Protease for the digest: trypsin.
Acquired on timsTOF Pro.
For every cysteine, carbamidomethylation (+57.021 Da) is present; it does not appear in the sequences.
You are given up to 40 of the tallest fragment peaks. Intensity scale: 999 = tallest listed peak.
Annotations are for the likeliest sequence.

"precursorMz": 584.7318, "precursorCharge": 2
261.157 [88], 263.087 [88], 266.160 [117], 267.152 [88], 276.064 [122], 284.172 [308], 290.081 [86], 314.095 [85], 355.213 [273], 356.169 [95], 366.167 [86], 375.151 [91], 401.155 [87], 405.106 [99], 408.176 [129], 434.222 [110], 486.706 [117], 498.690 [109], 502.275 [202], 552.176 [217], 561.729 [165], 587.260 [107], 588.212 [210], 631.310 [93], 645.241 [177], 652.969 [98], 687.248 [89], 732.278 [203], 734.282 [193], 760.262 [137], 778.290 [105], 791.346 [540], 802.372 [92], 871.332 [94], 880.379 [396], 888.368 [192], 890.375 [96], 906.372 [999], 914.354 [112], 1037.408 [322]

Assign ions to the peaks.
906.372 (y7) | 791.346 (y6) | 1037.408 (y8) | 284.172 (y2) | 552.176 (int(DCEF)) | 502.275 (y4) | 888.368 (y7-H2O) | 276.064 (int(DC)) | 266.160 (y2-H2O) | 405.106 (int(DCE)) | 356.169 (int(FAH)) | 631.310 (y5) | 263.087 (b2) | 290.081 (int(CE))

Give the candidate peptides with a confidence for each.
MMDCEFAHK, probability 99%

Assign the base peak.
What appears at m/z 906.372 is y7, namely the last 7 residues (DCEFAHK), charge 1+.